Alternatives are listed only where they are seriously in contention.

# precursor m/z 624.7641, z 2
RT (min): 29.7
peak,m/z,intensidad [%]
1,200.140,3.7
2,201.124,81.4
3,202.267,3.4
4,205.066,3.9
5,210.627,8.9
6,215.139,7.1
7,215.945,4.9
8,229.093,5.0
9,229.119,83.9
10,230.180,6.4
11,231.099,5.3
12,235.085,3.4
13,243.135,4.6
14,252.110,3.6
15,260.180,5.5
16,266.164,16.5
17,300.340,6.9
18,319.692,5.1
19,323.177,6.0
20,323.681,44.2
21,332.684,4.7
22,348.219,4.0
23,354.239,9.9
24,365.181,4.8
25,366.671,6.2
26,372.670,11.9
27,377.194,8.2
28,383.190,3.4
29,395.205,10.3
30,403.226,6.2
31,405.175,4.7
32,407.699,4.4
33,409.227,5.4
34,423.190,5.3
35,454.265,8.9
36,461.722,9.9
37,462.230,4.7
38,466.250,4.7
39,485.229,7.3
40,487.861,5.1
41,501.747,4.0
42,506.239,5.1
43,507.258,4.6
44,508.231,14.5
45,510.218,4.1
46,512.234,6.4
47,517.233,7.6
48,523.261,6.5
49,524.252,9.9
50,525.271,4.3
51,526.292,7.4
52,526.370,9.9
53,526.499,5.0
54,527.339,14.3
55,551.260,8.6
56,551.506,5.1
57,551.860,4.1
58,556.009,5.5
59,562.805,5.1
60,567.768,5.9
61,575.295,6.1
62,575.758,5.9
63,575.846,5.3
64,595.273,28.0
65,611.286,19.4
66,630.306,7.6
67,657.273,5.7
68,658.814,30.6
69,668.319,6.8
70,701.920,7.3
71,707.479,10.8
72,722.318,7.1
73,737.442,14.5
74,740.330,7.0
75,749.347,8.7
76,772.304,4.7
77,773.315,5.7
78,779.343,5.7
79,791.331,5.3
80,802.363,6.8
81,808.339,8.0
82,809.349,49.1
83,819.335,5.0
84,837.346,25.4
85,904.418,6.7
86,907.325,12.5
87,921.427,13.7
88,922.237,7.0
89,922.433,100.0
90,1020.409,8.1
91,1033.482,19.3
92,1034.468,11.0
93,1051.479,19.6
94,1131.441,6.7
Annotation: y2 +DK(+4.03) 266.164 | y3 +E 395.205 | y4 +E 524.252 | y5 +S 611.286 | y6 +E 740.330 | y7 +S(+79.97) 907.325 | y8 +L 1020.409 | b2 +VE 229.119 | y3-H2O 377.194 | y4-H2O 506.239 | y6-H2O 722.318 | y7-H3PO4 809.349 | y7-H3PO4^2 405.175 | y8-H3PO4 922.433 | y8-H3PO4^2 461.722 | y9-H3PO4 1051.479 | y9-H2O 1131.441 | a2 201.124 | EL-CO internal 215.139 | EL internal 243.135
Candidate: VELS(+79.97)ESEEDK(+4.03), 99%
Calculated mass: 1247.5108 Da | Mass error: +2.3 ppm | Bond coverage: 7 of 9 | Source protein: Serine/arginine repetitive matrix protein 1 (SRRM1, Q8IYB3) | Position in protein: 460-469 | Stretches of unproven order: V1-E2, D9-K10

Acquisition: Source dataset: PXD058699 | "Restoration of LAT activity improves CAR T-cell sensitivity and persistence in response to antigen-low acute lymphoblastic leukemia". The sample is from Homo sapiens. The digesting enzyme was trypsin. Instrument = Q Exactive HF-X; fragmentation = HCD.